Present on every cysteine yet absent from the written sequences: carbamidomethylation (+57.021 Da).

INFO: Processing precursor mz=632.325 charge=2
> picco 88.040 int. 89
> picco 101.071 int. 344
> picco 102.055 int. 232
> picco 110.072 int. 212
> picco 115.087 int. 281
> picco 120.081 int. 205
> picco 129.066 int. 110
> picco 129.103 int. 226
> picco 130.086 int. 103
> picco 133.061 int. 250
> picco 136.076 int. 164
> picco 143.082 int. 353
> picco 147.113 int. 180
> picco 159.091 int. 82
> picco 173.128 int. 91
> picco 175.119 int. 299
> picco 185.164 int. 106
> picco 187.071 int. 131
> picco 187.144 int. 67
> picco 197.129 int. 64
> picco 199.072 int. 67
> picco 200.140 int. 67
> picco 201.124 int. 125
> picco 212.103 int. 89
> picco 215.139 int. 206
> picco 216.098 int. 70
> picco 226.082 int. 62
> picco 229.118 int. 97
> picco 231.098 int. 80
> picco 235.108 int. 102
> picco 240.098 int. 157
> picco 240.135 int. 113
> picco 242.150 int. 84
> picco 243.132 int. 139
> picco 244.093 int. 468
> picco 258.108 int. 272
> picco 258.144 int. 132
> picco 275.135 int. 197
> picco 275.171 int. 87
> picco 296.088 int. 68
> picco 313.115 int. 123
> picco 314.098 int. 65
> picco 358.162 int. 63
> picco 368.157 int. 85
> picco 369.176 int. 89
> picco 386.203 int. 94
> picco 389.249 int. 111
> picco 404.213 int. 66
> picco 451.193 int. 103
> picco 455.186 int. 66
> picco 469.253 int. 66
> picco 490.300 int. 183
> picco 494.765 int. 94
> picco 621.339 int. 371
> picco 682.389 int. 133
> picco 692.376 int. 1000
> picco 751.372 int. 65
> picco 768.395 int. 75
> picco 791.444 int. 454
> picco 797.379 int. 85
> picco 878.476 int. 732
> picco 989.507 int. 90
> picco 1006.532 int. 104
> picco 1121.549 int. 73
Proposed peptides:
1. AADQSVAMTTIR | 0.99
Chemical formula: C51H90N16O19S; Bonds covered: 9 of 11; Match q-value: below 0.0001; Order taken from the database: T10-I11
Peak identities:
> picco 88.040 int. 89 imm. D
> picco 101.071 int. 344 imm. Q
> picco 102.055 int. 232 unknown
> picco 110.072 int. 212 unknown
> picco 115.087 int. 281 a2
> picco 120.081 int. 205 unknown
> picco 129.066 int. 110 unknown
> picco 129.103 int. 226 unknown
> picco 130.086 int. 103 unknown
> picco 133.061 int. 250 unknown
> picco 136.076 int. 164 unknown
> picco 143.082 int. 353 b2
> picco 147.113 int. 180 unknown
> picco 159.091 int. 82 unknown
> picco 173.128 int. 91 unknown
> picco 175.119 int. 299 y1
> picco 185.164 int. 106 unknown
> picco 187.071 int. 131 internal-AD
> picco 187.144 int. 67 internal-TI-CO
> picco 197.129 int. 64 internal-TI-H2O
> picco 199.072 int. 67 unknown
> picco 200.140 int. 67 unknown
> picco 201.124 int. 125 unknown
> picco 212.103 int. 89 unknown
> picco 215.139 int. 206 internal-TI
> picco 216.098 int. 70 internal-QS
> picco 226.082 int. 62 unknown
> picco 229.118 int. 97 unknown
> picco 231.098 int. 80 unknown
> picco 235.108 int. 102 unknown
> picco 240.098 int. 157 b3-H2O
> picco 240.135 int. 113 internal-SVA-H2O
> picco 242.150 int. 84 unknown
> picco 243.132 int. 139 unknown
> picco 244.093 int. 468 internal-DQ
> picco 258.108 int. 272 b3
> picco 258.144 int. 132 internal-SVA
> picco 275.135 int. 197 unknown
> picco 275.171 int. 87 unknown
> picco 296.088 int. 68 unknown
> picco 313.115 int. 123 unknown
> picco 314.098 int. 65 unknown
> picco 358.162 int. 63 unknown
> picco 368.157 int. 85 b4-H2O
> picco 369.176 int. 89 unknown
> picco 386.203 int. 94 internal-QSVA
> picco 389.249 int. 111 y3
> picco 404.213 int. 66 unknown
> picco 451.193 int. 103 unknown
> picco 455.186 int. 66 b5-H2O
> picco 469.253 int. 66 unknown
> picco 490.300 int. 183 y4
> picco 494.765 int. 94 y9-H2O++
> picco 621.339 int. 371 y5
> picco 682.389 int. 133 unknown
> picco 692.376 int. 1000 y6
> picco 751.372 int. 65 unknown
> picco 768.395 int. 75 unknown
> picco 791.444 int. 454 y7
> picco 797.379 int. 85 unknown
> picco 878.476 int. 732 y8
> picco 989.507 int. 90 y9-NH3
> picco 1006.532 int. 104 y9
> picco 1121.549 int. 73 unknown

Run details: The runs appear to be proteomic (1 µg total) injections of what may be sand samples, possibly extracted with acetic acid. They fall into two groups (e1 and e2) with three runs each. For digestion, trypsin was used. Dissociation method: HCD.